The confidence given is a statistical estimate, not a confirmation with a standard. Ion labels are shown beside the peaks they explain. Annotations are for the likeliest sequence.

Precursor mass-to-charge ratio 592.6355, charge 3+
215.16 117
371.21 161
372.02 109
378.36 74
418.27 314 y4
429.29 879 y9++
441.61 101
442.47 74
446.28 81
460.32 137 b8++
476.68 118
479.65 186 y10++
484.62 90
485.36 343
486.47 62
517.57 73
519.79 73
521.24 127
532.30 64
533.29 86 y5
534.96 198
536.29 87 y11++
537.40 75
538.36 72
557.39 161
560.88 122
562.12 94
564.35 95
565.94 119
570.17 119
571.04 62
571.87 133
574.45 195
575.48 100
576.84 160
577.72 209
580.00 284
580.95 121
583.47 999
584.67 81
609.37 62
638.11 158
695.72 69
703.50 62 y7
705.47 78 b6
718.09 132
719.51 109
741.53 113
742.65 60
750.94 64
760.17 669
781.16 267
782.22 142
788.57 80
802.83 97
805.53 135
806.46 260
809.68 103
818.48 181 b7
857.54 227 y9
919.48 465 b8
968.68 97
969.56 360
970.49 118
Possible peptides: {"LNDKAYITPGLGDAGDR": "90%"}
Elemental formula: C76H122N22O27
Matched intensity: 25%
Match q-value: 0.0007
Protein match: Uracil phosphoribosyltransferase (upp, A6QIV6)
Residues: 188-204
Measured neutral mass: 1774.885 Da
Residues the ladder does not order: L1-Y6, P9-G10, L11-G12, A14-R17

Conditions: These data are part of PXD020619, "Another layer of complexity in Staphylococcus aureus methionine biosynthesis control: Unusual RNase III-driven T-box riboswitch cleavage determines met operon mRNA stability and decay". Sample from Staphylococcus aureus subsp. aureus str. Newman. Sample details: strain: Newman; material: cells; medium: chemically defined medium without methionine; treatment: methionine addition after methionine deprivation; dose: 10 mM methionine; time: 240 min after methionine addition; method: Orbitrap Elite, label-free. Cleavage enzyme: trypsin. Tandem mass spectra were obtained by CID. The fragment scans are low resolution (about ±0.5 m/z).